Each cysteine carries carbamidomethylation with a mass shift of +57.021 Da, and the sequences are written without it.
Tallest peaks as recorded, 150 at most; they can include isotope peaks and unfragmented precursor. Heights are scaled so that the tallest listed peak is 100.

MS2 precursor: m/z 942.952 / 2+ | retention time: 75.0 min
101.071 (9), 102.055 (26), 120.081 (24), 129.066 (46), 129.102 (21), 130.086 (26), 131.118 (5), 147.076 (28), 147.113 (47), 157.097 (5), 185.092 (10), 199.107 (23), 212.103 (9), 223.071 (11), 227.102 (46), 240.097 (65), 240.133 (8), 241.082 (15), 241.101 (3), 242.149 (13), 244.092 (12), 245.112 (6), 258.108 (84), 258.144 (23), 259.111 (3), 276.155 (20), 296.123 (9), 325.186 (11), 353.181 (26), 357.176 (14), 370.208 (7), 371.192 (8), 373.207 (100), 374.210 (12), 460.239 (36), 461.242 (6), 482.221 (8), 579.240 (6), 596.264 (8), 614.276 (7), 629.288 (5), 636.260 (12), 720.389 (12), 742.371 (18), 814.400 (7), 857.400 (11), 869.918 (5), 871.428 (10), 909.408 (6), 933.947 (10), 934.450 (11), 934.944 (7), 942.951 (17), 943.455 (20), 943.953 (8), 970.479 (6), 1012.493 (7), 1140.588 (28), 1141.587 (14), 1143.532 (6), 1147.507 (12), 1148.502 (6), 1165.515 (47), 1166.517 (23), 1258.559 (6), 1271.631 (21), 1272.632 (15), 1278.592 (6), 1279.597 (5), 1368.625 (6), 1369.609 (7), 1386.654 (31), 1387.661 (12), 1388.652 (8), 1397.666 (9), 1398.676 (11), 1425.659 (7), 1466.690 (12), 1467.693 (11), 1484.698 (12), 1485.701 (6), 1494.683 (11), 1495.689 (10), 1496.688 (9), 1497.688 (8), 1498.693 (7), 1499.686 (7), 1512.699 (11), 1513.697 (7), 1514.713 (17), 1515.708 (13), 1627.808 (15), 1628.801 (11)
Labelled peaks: y1 = 147.11, y2 = 276.16, y3 = 373.21, y4 = 460.24, y6 = 720.39, y7 = 857.40, y8 = 970.48, y10 = 1140.59, y11 = 1271.63, y12 = 1386.65, y13 = 1514.71, y14 = 1627.81, y14 2+ = 814.40, b2 = 258.11, b3 = 371.19, b5 = 614.28, b10 = 1165.52, b11 = 1278.59, b12 = 1425.66, b13 = 1512.70, y1-H2O = 129.10, y1-NH3 = 130.09, y2-H2O = 258.14, y15-NH3 2+ = 869.92, b2-H2O = 240.10, b2-NH3 = 241.08, b3-H2O = 353.18, b4-NH3 = 482.22, b5-H2O = 596.26, b10-H2O = 1147.51, b13-H2O = 1494.68, a1 = 102.06, a12 = 1397.67, a13 = 1484.70, prec-H2O 2+ = 933.95, prec 2+ = 942.95, internal SP-CO = 157.10, internal SP = 185.09, internal PE-CO = 199.11, internal PE = 227.10, internal QL = 242.15, internal QD = 244.09, internal LQD = 357.18, internal QLQ = 370.21, imm. Q = 101.07, imm. F = 120.08, b2-H2O isotope = 241.10, b2 isotope = 259.11, y3 isotope = 374.21, y4 isotope = 461.24, prec-H2O 2+ isotope = 934.45, prec-H2O 2+ 2nd isotope = 934.94, prec 2+ isotope = 943.46, prec 2+ 2nd isotope = 943.95, y10 isotope = 1141.59, b10-H2O isotope = 1148.50, b10 isotope = 1166.52, y11 isotope = 1272.63, b11 isotope = 1279.60, y12 isotope = 1387.66, a12 isotope = 1398.68, a13 isotope = 1485.70, b13-H2O isotope = 1495.69, b13-H2O 2nd isotope = 1496.69, b13-H2O 3rd isotope = 1497.69, b13 isotope = 1513.70, y13 isotope = 1515.71, y14 isotope = 1628.80
Interpretation: EQLQDMGLIDLFSPEK with a sodium ion in place of a proton (+21.982 Da); the site is not settled 90%
Taxon: Mus musculus | Observed mass: 1883.889 Da

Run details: The sample analysed here came from Mus musculus. The study used heparin affinity proteomics to identify heparin-binding proteins in pancreas and plasma of normal mice and mice with caerulein-induced acute pancreatitis. This dataset covers the heparin-bound fraction of plasma from normal mice and mice with acute pancreatitis. Enzymatic digestion was performed using trypsin. MS instrument: Q Exactive.